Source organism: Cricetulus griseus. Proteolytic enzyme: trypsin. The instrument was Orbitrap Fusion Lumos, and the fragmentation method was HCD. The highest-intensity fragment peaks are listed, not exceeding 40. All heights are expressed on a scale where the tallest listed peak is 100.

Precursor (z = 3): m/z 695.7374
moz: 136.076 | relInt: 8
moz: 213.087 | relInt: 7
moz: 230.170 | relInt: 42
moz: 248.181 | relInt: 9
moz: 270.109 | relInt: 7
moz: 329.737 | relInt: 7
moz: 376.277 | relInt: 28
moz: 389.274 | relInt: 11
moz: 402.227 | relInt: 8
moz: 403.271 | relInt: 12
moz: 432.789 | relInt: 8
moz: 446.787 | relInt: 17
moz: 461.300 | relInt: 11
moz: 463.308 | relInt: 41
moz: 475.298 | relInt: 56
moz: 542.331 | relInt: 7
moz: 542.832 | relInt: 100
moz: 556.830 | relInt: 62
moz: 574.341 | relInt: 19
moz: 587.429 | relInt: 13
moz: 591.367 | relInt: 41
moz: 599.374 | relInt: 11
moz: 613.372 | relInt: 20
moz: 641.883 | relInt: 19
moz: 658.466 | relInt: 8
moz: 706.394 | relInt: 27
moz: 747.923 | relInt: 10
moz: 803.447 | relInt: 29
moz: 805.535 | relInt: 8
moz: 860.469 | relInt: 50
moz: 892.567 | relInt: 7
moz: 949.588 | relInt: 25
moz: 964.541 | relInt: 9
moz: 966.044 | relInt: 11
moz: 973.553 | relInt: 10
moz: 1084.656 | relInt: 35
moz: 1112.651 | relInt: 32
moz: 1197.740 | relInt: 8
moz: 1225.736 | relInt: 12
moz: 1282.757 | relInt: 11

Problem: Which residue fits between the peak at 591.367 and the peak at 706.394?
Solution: Observed difference: 115.027. Matching residue: aspartate (D). Residue mass: 115.027.

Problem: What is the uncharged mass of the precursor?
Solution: M = (m/z − 1.00728) × 3 = 2084.190 Da.

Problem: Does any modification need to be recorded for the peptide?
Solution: Yes. Reportable: a TMT 6/10/11-plex tag on the N-terminus, a TMT 6/10/11-plex tag on K1 and a TMT 6/10/11-plex tag on K13.

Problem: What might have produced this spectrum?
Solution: (tmt)-K(tmt)AFSGYLGPDQSK(tmt), 0.99

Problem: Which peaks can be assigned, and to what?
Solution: b6(2+) (556.83), b5(2+) (475.30), y6 (860.47), intact tag (230.17), y2 (463.31), y3 (591.37), a6 (1084.66), b6 (1112.65), y5 (803.45), y1 (376.28), y4 (706.39), b5 (949.59), b7(2+) (613.37), y3-NH3 (574.34), b8(2+) (641.88), b4(2+) (446.79), b1 (587.43), b7 (1225.74), b3(2+) (403.27), b8 (1282.76), y7 (973.55), b10(2+) (747.92), b2 (658.47), a7 (1197.74), y5(2+) (402.23), Y immonium (136.08), b3 (805.54), b4 (892.57), b2(2+) (329.74), internal PD (213.09), internal GPD (270.11)

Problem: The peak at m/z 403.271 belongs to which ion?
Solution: m/z 403.271 represents b3(2+), namely the first 3 residues (KAF), charge 2+.